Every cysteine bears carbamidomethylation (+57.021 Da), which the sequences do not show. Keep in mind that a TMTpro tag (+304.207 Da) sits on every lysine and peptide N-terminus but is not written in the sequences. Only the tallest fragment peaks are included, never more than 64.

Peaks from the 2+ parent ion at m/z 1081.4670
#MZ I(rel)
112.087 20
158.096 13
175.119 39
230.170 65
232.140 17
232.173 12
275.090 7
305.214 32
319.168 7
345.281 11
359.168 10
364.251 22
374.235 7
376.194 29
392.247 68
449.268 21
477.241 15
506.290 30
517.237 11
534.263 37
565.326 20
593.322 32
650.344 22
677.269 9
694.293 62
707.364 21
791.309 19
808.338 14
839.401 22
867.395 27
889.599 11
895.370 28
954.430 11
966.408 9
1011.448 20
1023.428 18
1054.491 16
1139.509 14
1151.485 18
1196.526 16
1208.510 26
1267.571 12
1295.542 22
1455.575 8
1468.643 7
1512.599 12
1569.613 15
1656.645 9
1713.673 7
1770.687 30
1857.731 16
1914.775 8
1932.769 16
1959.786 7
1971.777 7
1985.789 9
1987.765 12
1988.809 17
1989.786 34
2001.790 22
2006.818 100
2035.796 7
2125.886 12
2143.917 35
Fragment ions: y1 +R (175.119), y2 +G (232.140), y4 +GS (376.194), y5 +T (477.241), y6 +G (534.263), y7 +C (694.293), y8 +N (808.338), y9 +S (895.370), y10 +A (966.408), y11 +G (1023.428), y13 +AG (1151.485), y14 +G (1208.510), y15 +S (1295.542), y16 +C (1455.575), y17 +G (1512.599), y18 +G (1569.613), y19 +S (1656.645), y20 +G (1713.673), y21 +G (1770.687), b1 +S (392.247), b2 +G (449.268), b3 +G (506.290), b4 +S (593.322), b5 +G (650.344), b6 +G (707.364), b7 +C (867.395), b8 +S (954.430), b9 +G (1011.448), b11 +AG (1139.509), b12 +G (1196.526), b13 +A (1267.571), b15 +SN (1468.643), y4-NH3 (359.168), y6-NH3 (517.237), y7-NH3 (677.269), y8-NH3 (791.309), a1 (364.251), a4 (565.326), a7 (839.401), R-NH3 immonium (112.087), cleaved tag (305.214)
Potential peptides:
1. SGGSGGCSGAGGASNCGTGSGR: confident, 99%
Molecular formula: C73[13C]7H133N29[15N]2O35S2; Explained intensity: 66%; Bonds covered: 19 of 21; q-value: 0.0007; Precursor neutral mass: 2160.919 Da; Residues the ladder does not order: A10-G11, G19-S20

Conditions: Sample organism: Homo sapiens. Sample details: strain: HepaRG. The proteins were cleaved with trypsin.